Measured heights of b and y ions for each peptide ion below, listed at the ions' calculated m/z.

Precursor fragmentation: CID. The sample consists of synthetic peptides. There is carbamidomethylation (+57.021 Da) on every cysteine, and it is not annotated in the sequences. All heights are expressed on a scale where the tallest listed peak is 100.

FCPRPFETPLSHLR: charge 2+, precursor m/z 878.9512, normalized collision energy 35
(1582.783 26) b(13)
(1469.699 4) b(12)
(1449.796 1) y(12)
(1352.743 6) y(11)
(1332.641 13) b(11)
(1245.609 19) b(10)
(1196.642 100) y(10)
(1132.524 3) b(9)
(1099.589 12) y(9)
(1035.472 24) b(8)
(952.521 8) y(8)
(934.424 63) b(7)
(823.478 88) y(7)
(805.417 54) y(13)^2
(805.381 54) b(6)
(791.895 27) b(13)^2
(735.353 24) b(12)^2
(722.431 38) y(6)
(676.875 21) y(11)^2
(625.378 2) y(5)
(623.308 10) b(10)^2
(598.825 22) y(10)^2
(566.766 16) b(9)^2
(561.260 43) b(4)
(550.298 20) y(9)^2
(518.239 6) b(8)^2
(512.294 12) y(4)
(425.262 6) y(3)
(412.243 7) y(7)^2
(405.159 4) b(3)
(308.106 2) b(2)
(288.203 11) y(2)

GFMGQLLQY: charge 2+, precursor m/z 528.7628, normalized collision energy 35
(875.444 90) b(8)
(852.428 3) y(7)
(747.386 44) b(7)
(721.388 23) y(6)
(664.366 9) y(5)
(634.302 46) b(6)
(536.308 41) y(4)
(521.218 100) b(5)
(423.224 60) y(3)
(393.159 15) b(4)
(336.138 13) b(3)
(310.140 42) y(2)
(205.097 7) b(2)
(182.081 50) y(1)

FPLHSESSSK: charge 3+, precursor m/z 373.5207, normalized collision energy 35
(885.410 1) b(8)
(874.427 1) y(8)
(798.378 1) b(7)
(761.342 4) y(7)
(711.346 1) b(6)
(624.284 8) y(6)
(582.303 1) b(5)
(537.251 2) y(5)
(495.271 6) b(4)
(486.725 89) b(9)^2
(486.243 100) y(9)^2
(443.209 6) b(8)^2
(437.717 34) y(8)^2
(408.209 9) y(4)
(399.693 1) b(7)^2
(381.175 11) y(7)^2
(358.213 1) b(3)
(356.177 7) b(6)^2
(321.177 2) y(3)
(312.645 5) y(6)^2
(291.655 2) b(5)^2
(269.129 1) y(5)^2
(248.139 6) b(4)^2
(245.128 6) b(2)
(234.145 3) y(2)
(204.608 1) y(4)^2
(161.092 1) y(3)^2
(147.113 2) y(1)
(117.576 1) y(2)^2

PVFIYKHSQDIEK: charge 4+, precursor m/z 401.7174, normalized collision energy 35
(856.416 6) y(7)
(748.439 2) b(6)
(729.375 1) b(12)^2
(719.357 6) y(6)
(704.367 15) y(11)^2
(664.854 17) b(11)^2
(632.325 59) y(5)
(620.344 7) b(5)
(608.311 44) b(10)^2
(574.291 66) y(9)^2
(550.798 20) b(9)^2
(504.266 71) y(4)
(502.937 100) y(12)^3
(492.759 81) y(8)^2
(486.769 97) b(8)^2
(486.586 97) b(12)^3
(469.914 87) y(11)^3
(457.281 36) b(4)
(443.571 49) b(11)^3
(443.253 49) b(7)^2
(428.712 45) y(7)^2
(420.891 7) y(10)^3
(405.877 11) b(10)^3
(389.239 60) y(3)
(383.196 90) y(9)^3
(367.534 35) b(9)^3
(360.182 41) y(6)^2
(344.197 38) b(3)
(324.848 20) b(8)^3
(316.666 30) y(5)^2
(295.838 20) b(7)^3
(286.143 12) y(7)^3
(276.155 27) y(2)
(252.637 8) y(4)^2
(197.128 23) b(2)
(195.123 7) y(3)^2
(147.113 40) y(1)

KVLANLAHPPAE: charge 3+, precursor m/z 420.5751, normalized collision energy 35
(944.568 1) b(9)
(919.463 1) y(9)
(848.426 1) y(8)
(847.515 1) b(8)
(734.383 1) y(7)
(710.456 1) b(7)
(639.419 3) b(6)
(621.299 13) y(6)
(566.311 3) y(11)^2
(556.832 100) b(11)^2
(550.262 5) y(5)
(526.335 10) b(5)
(521.314 4) b(10)^2
(516.777 1) y(10)^2
(472.787 3) b(9)^2
(460.235 1) y(9)^2
(424.717 1) y(8)^2
(424.261 1) b(8)^2
(413.203 2) y(4)
(412.292 3) b(4)
(367.695 3) y(7)^2
(355.732 5) b(7)^2
(341.255 2) b(3)
(320.213 8) b(6)^2
(316.150 1) y(3)
(311.153 2) y(6)^2
(275.635 1) y(5)^2
(263.671 1) b(5)^2
(228.171 1) b(2)
(219.098 2) y(2)
(206.650 1) b(4)^2
(171.131 1) b(3)^2
(148.060 11) y(1)

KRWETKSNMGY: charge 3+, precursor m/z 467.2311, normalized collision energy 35
(1115.483 1) y(9)
(1030.543 1) b(8)
(929.403 1) y(8)
(916.500 1) b(7)
(829.468 1) b(6)
(800.361 1) y(7)
(701.373 1) b(5)
(699.313 1) y(6)
(636.296 4) y(10)^2
(609.806 100) b(10)^2
(600.325 2) b(4)
(581.295 41) b(9)^2
(571.218 1) y(5)
(515.775 5) b(8)^2
(484.186 1) y(4)
(471.283 1) b(3)
(458.754 6) b(7)^2
(415.238 2) b(6)^2
(370.143 5) y(3)
(351.190 1) b(5)^2
(350.160 1) y(6)^2
(300.666 1) b(4)^2
(285.203 3) b(2)
(239.103 13) y(2)
(182.081 20) y(1)
(143.105 1) b(2)^2

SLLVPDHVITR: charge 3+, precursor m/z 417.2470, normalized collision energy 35
(974.567 1) b(9)
(837.458 1) y(7)
(762.414 1) b(7)
(740.405 1) y(6)
(625.378 1) y(5)
(625.356 1) b(6)
(581.851 2) y(10)^2
(525.309 100) y(9)^2
(510.329 1) b(5)
(488.319 2) y(4)
(468.767 21) y(8)^2
(431.245 1) b(8)^2
(419.233 1) y(7)^2
(389.251 5) y(3)
(370.706 1) y(6)^2
(314.207 9) b(3)
(313.193 3) y(5)^2
(276.167 1) y(2)
(201.123 16) b(2)
(195.129 1) y(3)^2
(175.119 4) y(1)

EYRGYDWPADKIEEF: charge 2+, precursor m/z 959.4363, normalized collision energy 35
(1625.759 1) y(13)
(1623.744 1) b(13)
(1494.701 2) b(12)
(1469.658 1) y(12)
(1412.637 1) y(11)
(1381.617 6) b(11)
(1253.522 20) b(10)
(1249.573 1) y(10)
(1138.495 11) b(9)
(1134.547 59) y(9)
(1067.458 3) b(8)
(970.405 37) b(7)
(948.467 8) y(8)
(894.915 20) y(14)^2
(876.897 23) b(14)^2
(851.415 3) y(7)
(813.383 7) y(13)^2
(812.376 22) b(13)^2
(784.326 100) b(6)
(780.377 6) y(6)
(747.854 18) b(12)^2
(735.333 1) y(12)^2
(691.312 2) b(11)^2
(669.299 3) b(5)
(665.350 12) y(5)
(627.265 1) b(10)^2
(625.290 1) y(10)^2
(537.255 1) y(4)
(534.233 1) b(8)^2
(506.236 1) b(4)
(449.214 2) b(3)
(426.211 1) y(7)^2
(424.171 1) y(3)
(295.129 1) y(2)
(293.113 1) b(2)

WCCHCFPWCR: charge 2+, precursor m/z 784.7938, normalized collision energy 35
(1394.469 7) b(9)
(1382.501 1) y(9)
(1234.438 6) b(8)
(1222.470 40) y(8)
(1062.440 43) y(7)
(1048.359 5) b(7)
(951.306 59) b(6)
(925.381 54) y(6)
(804.237 17) b(5)
(765.350 52) y(5)
(697.738 4) b(9)^2
(691.754 36) y(9)^2
(644.207 13) b(4)
(618.282 100) y(4)
(617.723 2) b(8)^2
(611.739 26) y(8)^2
(531.723 6) y(7)^2
(521.229 6) y(3)
(507.148 8) b(3)
(476.157 1) b(6)^2
(463.194 1) y(6)^2
(347.117 7) b(2)
(335.150 4) y(2)

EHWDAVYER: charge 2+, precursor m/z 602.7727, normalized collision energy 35
(1075.496 1) y(8)
(1030.427 2) b(8)
(938.437 100) y(7)
(901.384 2) b(7)
(752.357 42) y(6)
(738.321 7) b(6)
(639.252 4) b(5)
(637.330 26) y(5)
(568.215 6) b(4)
(566.293 20) y(4)
(538.251 21) y(8)^2
(469.722 1) y(7)^2
(467.225 41) y(3)
(453.188 14) b(3)
(451.196 1) b(7)^2
(304.162 6) y(2)
(284.611 1) b(4)^2
(267.109 20) b(2)
(175.119 2) y(1)

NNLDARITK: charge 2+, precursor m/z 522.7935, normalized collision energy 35
(930.537 1) y(8)
(898.474 31) b(8)
(816.494 27) y(7)
(797.426 17) b(7)
(703.410 100) y(6)
(684.342 9) b(6)
(588.383 53) y(5)
(528.241 2) b(5)
(517.346 6) y(4)
(465.772 34) y(8)^2
(457.204 31) b(4)
(449.741 8) b(8)^2
(408.751 13) y(7)^2
(399.217 3) b(7)^2
(361.245 5) y(3)
(352.208 2) y(6)^2
(342.177 25) b(3)
(294.695 4) y(5)^2
(259.176 1) y(4)^2
(248.160 9) y(2)
(229.093 40) b(2)
(147.113 1) y(1)

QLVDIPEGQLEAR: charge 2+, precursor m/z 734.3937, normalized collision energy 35
(1339.722 1) y(12)
(1293.668 1) b(12)
(1226.638 7) y(11)
(1222.631 2) b(11)
(1127.569 11) y(10)
(1093.589 1) b(10)
(1012.542 6) y(9)
(980.505 1) b(9)
(899.458 100) y(8)
(852.446 1) b(8)
(802.405 1) y(7)
(795.425 1) b(7)
(673.363 3) y(6)
(670.364 1) y(12)^2
(666.382 1) b(6)
(616.341 1) y(5)
(613.822 1) y(11)^2
(569.329 16) b(5)
(564.288 1) y(10)^2
(506.775 2) y(9)^2
(488.283 2) y(4)
(456.245 4) b(4)
(450.233 3) y(8)^2
(375.199 1) y(3)
(341.218 3) b(3)
(337.185 1) y(6)^2
(246.156 1) y(2)
(242.150 2) b(2)

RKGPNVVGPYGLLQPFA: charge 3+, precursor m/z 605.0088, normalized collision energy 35
(1351.784 1) b(13)
(1238.700 1) b(12)
(1161.630 1) y(11)
(1125.616 1) b(11)
(1068.595 1) b(10)
(1062.562 1) y(10)
(1005.540 1) y(9)
(908.488 1) y(8)
(862.486 5) b(16)^2
(828.959 1) y(16)^2
(808.479 1) b(8)
(788.952 1) b(15)^2
(751.457 1) b(7)
(745.424 1) y(7)
(740.425 100) b(14)^2
(688.403 1) y(6)
(676.396 7) b(13)^2
(652.389 1) b(6)
(619.854 4) b(12)^2
(563.312 1) b(11)^2
(553.320 1) b(5)
(534.801 1) b(10)^2
(462.235 2) y(4)
(453.269 1) b(9)^2
(439.278 1) b(4)
(404.743 1) b(8)^2
(376.232 1) b(7)^2
(342.225 1) b(3)
(334.176 30) y(3)
(285.203 1) b(2)
(277.164 1) b(5)^2
(237.123 2) y(2)
(220.142 1) b(4)^2

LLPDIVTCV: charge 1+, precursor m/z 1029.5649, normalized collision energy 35
(916.481 1) y(8)
(912.486 31) b(8)
(803.397 100) y(7)
(752.455 16) b(7)
(706.344 1) y(6)
(651.408 36) b(6)
(591.317 3) y(5)
(552.339 10) b(5)
(478.233 3) y(4)
(439.255 5) b(4)
(379.165 6) y(3)
(324.228 1) b(3)